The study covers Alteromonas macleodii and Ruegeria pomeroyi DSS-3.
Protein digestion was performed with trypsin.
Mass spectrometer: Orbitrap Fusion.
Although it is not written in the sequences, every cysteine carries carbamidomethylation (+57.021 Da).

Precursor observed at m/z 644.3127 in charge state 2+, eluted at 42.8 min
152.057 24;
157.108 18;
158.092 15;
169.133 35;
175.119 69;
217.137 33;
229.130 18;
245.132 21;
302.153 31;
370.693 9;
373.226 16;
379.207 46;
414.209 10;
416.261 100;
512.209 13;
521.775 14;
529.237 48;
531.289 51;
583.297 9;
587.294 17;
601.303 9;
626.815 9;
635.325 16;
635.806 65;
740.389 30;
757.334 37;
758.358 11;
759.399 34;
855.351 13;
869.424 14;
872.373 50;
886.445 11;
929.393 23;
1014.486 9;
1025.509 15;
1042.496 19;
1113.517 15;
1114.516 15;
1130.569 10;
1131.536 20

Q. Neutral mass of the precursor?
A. Multiplying (m/z − 1.00728) by 2 gives a neutral mass of 1286.611 Da.

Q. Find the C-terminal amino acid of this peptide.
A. Arginine, symbol R.

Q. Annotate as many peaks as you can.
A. 157.108 y1-H2O; 158.092 y1-NH3; 175.119 y1; 229.130 y2-NH3; 414.209 b3; 416.261 y4; 512.209 b4-NH3; 529.237 b4; 531.289 y5; 635.806 prec-NH3²⁺; 759.399 y7; 855.351 b7-NH3; 872.373 b7; 929.393 b8; 1113.517 b10; 1114.516 b10 13C; 1131.536 y10

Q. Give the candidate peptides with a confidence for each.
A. RQEDLDDGIAR 0.90

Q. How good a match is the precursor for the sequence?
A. The m/z calculates to 644.3180, so the error is -8.3 ppm.

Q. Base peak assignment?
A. m/z 416.261 is identified as y4, representing the last 4 residues (GIAR), charge 1+.